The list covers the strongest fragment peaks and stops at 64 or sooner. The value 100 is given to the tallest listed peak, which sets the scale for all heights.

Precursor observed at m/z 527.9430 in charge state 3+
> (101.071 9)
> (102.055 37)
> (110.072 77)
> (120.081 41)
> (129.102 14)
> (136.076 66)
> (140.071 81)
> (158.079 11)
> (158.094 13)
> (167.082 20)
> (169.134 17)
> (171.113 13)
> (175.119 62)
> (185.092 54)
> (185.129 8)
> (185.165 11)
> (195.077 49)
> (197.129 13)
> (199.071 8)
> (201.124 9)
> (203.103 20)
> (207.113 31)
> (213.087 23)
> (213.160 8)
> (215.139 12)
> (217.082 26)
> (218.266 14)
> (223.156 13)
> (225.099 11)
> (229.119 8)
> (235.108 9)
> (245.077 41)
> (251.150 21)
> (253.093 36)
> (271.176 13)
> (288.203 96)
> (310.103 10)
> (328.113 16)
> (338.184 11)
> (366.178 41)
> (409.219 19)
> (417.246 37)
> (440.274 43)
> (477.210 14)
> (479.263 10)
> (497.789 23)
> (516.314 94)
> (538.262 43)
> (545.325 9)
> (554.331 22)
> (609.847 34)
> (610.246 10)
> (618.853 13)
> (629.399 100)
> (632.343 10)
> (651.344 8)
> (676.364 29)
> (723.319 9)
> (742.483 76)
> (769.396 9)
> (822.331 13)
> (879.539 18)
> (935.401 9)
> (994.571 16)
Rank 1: ETDELDHLIVELR
Assignment confidence: 99%
Elemental formula: C68H112N18O25
Monoisotopic mass: 1580.8046 Da
Matched intensity: 66%
Stretches of unproven order: E1-T2
Interpreted peaks: y1 175.12; y2 288.20; y3 417.25; y4 516.31; y5 629.40; y6 742.48; y7 879.54; y7(2+) 440.27; y8 994.57; y8(2+) 497.79; y9(2+) 554.33; y10(2+) 618.85; y11(2+) 676.36; b8(2+) 477.21; y1-NH3 158.09; y2-NH3 271.18; y9-H2O(2+) 545.33; y10-H2O(2+) 609.85; b2-H2O 213.09; b3-H2O 328.11; b7-H2O 822.33; a1 102.06; a2 203.10; int(IV-CO) 185.17; int(TD-H2O) 199.07; int(LD-CO) 201.12; int(IV) 213.16; int(TD) 217.08; int(HL-CO) 223.16; int(DH-CO) 225.10; int(LD) 229.12; int(DE) 245.08; int(HL) 251.15; int(DH) 253.09; int(LDH) 366.18; int(LDHL) 479.26; immonium H 110.07

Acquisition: Proteolysis was carried out with trypsin. MS/MS acquired on Q Exactive.